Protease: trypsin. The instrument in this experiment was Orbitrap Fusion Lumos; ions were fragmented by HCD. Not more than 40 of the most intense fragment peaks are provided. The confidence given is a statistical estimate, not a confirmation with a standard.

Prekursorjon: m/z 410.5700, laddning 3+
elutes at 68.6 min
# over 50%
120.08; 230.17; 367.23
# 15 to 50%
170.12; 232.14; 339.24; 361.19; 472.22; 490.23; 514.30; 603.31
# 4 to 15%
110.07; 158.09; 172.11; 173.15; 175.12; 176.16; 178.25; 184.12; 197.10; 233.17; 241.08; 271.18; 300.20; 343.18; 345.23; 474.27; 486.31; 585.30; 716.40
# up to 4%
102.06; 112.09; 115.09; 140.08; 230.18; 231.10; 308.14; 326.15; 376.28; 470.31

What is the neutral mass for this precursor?
1228.688 Da, calculated as (m/z − 1.00728) × 3.

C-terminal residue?
Leucine or isoleucine, i.e. L/I.

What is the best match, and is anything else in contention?
[+229.1629]-HFIEEGRI
Posterior probability: 99%

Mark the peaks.
immonium E = 102.06, immonium H = 110.07, immonium R-NH3 = 112.09, immonium F = 120.08, b_1^2+ = 184.12, cleaved tag = 230.17, y_2-NH3 = 271.18, a_1 = 339.24, int(EGR) = 343.18, y_3 = 345.23, b_1 = 367.23, int(EEGR) = 472.22, y_4 = 474.27, a_2 = 486.31, b_2 = 514.30, y_5-H2O = 585.30, y_5 = 603.31, y_6 = 716.40

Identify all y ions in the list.
y3, y4, y5 and y6.